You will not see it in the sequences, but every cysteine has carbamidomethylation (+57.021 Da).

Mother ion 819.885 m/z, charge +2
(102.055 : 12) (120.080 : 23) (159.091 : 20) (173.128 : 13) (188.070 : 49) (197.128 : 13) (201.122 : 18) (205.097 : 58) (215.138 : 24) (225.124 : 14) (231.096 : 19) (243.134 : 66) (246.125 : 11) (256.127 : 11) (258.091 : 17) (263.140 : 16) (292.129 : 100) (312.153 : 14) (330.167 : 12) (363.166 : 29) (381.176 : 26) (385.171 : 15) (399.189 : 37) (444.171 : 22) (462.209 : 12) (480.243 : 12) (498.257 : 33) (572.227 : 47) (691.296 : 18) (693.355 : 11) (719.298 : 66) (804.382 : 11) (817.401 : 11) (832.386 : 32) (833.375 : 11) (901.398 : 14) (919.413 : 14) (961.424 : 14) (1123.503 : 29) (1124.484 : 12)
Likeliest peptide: EISSVPCWQFISW
P(correct): 90%
Formula: C77H107N17O21S | Calculated mass: 1637.7548 Da | Explained intensity: 68% | Backbone bonds with an ion: 5 of 12 | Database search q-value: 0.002 | Protein's organism: Homo sapiens | Precursor neutral mass: 1637.755 Da | Specificity: one end was not made by the enzyme | Order taken from the database: E1-I2, S4-V5, P6-I11
Interpreted peaks:
205.097  y1 +W
292.129  y2 +S
1123.503  y8
243.134  b2 +EI
330.167  b3 +S
225.124  b2-H2O
312.153  b3-H2O
399.189  b4-H2O
498.257  b5-H2O
102.055  a1
215.138  a2
173.128  internal IS-CO
197.128  internal VP
201.122  internal IS
258.091  internal PC
444.171  internal PCW
572.227  internal PCWQ
719.298  internal PCWQF
832.386  internal PCWQFI
120.080  imm. F
159.091  imm. W

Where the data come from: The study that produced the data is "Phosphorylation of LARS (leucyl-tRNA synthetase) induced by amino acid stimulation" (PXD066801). The sample was sourced from Homo sapiens. Sample conditions: strain: HEK293T; material: cells; genotype: overexpression of FLAG-tagged LARS; extract: anti-FLAG affinity purification, in-gel digest of LARS band. Enzyme used for proteolysis: trypsin. Acquisition was done on Orbitrap Eclipse.